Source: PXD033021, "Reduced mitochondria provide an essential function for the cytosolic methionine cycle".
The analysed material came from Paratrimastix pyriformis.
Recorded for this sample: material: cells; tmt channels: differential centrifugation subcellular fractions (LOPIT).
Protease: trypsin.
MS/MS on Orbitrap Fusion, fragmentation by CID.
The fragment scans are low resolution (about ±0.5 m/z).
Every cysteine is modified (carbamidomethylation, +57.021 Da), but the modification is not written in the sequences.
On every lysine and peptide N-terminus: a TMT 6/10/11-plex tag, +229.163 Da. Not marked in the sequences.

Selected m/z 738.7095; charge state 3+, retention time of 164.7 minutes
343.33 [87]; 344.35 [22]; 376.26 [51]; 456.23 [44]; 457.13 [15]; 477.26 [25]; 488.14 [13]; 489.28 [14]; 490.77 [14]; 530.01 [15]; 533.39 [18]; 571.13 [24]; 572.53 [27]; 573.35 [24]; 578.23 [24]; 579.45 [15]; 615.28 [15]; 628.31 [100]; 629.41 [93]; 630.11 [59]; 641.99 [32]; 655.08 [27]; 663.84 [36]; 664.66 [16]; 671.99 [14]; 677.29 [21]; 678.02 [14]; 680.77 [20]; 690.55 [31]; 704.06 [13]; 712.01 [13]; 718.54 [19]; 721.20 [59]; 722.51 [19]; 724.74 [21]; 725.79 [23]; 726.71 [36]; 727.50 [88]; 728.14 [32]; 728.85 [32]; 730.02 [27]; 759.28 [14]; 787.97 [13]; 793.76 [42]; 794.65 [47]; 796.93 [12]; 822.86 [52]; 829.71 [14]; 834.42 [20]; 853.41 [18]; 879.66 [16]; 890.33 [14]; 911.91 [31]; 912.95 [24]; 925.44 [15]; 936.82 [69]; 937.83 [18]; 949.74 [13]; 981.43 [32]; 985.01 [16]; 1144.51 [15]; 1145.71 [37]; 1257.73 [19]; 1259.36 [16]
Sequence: GDMGPFFYISELGDLPAR
Estimated confidence: 99%
Other possibilities: nothing close
Molecular formula: C99[13C]4H153N22[15N]O29S
Precursor error: +1.7 ppm
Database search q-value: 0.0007
Order not fixed by the main ion series: G1-M3, G4-F6, S10-L12, A17-R18
Identified fragments: 343.33 [y3]; 456.23 [y4]; 457.13 [y4+i]; 533.39 [b3]; 571.13 [y5]; 628.31 [y6]; 663.84 [b10-H2O(2+)]; 793.76 [b12(2+)]; 822.86 [b13(2+)]; 834.42 [b6]; 853.41 [y8-NH3]; 936.82 [b15(2+)]; 981.43 [b7]; 985.01 [b16(2+)]; 1144.51 [b8]; 1257.73 [b9]